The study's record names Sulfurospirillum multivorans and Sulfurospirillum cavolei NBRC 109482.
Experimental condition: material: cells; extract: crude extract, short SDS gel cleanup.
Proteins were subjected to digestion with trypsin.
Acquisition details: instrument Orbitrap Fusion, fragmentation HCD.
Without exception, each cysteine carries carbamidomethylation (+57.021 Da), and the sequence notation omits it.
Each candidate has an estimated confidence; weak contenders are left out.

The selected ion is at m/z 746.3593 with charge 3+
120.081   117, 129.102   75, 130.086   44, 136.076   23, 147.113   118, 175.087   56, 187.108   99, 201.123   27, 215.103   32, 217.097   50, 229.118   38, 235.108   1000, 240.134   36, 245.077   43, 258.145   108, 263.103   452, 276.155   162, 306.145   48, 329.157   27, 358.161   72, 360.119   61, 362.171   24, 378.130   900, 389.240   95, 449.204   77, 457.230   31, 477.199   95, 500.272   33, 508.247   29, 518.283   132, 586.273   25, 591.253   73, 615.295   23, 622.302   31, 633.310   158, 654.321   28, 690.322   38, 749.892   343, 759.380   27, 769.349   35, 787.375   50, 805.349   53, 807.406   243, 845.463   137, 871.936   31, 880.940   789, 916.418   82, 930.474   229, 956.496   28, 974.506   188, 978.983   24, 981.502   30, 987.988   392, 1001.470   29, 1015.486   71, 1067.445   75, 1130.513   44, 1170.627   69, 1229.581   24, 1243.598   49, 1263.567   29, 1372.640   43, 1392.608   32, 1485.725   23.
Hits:
* DFDVFDGRDPVEVLDEIEK [high, 99%]
Chemical formula: C99H149N23O36 | Cleavages seen: 13 of 18 | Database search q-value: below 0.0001 | From protein: DNA gyrase subunit B (gyrB, A0AA86E118) | Species: Sulfurospirillum multivorans | Neutral mass: 2236.056 Da | Order not shown by the fragments: D1-F2, G7-D9, P10-V11, V13-L14
Labelled peaks:
imm(F)	120.081
y1-H2O	129.102
y1-NH3	130.086
y1	147.113
internal DV-CO	187.108
internal VE-CO	201.123
internal DV	215.103
internal VE	229.118
a2	235.108
internal DE	245.077
y2-H2O	258.145
b2	263.103
y2	276.155
internal DGR	329.157
internal LDE	358.161
b3-H2O	360.119
internal FDV	362.171
b3	378.130
y3	389.240
a4	449.204
internal EVLD	457.230
b4	477.199
y4-H2O	500.272
y4	518.283
y5-H2O	615.295
y5	633.310
y13 2+	749.892
y14 2+	807.406
y7	845.463
y15-H2O 2+	871.936
y15 2+	880.940
y16 2+	930.474
y8-H2O	956.496
y8	974.506
y17-H2O 2+	978.983
y17 2+	987.988
b9	1067.445
y10	1170.627
b11	1263.567
b12	1392.608